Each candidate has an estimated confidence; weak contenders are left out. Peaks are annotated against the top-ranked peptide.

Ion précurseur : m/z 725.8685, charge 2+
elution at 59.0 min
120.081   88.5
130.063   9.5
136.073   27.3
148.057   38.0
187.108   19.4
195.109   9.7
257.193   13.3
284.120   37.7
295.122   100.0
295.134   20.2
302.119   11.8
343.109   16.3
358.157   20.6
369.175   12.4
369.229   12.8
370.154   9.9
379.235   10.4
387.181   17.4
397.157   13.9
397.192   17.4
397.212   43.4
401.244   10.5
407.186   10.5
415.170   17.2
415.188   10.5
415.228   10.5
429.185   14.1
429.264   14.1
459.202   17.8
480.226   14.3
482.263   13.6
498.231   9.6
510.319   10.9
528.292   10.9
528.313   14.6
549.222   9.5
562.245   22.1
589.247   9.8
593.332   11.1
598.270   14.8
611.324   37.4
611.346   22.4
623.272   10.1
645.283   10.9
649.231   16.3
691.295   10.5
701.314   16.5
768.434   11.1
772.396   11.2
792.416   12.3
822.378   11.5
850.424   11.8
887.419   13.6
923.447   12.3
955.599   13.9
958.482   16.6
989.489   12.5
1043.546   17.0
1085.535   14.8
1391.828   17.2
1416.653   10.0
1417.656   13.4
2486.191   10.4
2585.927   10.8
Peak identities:
295.134 y2 +FE
822.378 y7
923.447 y8 +T
415.228 b4
528.313 b5 +L
1043.546 b10
562.245 y5-H2O
691.295 y6-H2O
284.120 b3-H2O
397.212 b4-H2O
611.346 b6-H2O
187.108 a2
415.188 internal-IEDG
120.081 immonium F
Matches:
1) DVSILTIEDGIFE (confidence 0.99)
Modified residues: none
Formula: C65H103N13O24
Monoisotopic mass: 1449.7239 Da
Precursor mass error: -1.0 ppm
Matched intensity: 30%
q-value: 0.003
Order not shown by the fragments: D1-I4, I7-G10, F12-E13

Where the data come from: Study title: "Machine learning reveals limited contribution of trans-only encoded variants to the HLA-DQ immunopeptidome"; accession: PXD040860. The origin of the sample is Homo sapiens. Sample details: run type: fraction series; strain: IHW09093; material: HLA-homozygous B lymphoblastoid cells; medium: RPMI with 15% fetal bovine serum and sodium pyruvate; extract: HLA-DQ-bound peptides (SPVL3 antibody affinity eluate); fraction: RP-HPLC fraction 27. The peptides were measured without protease digestion. The instrument used was TripleTOF 5600.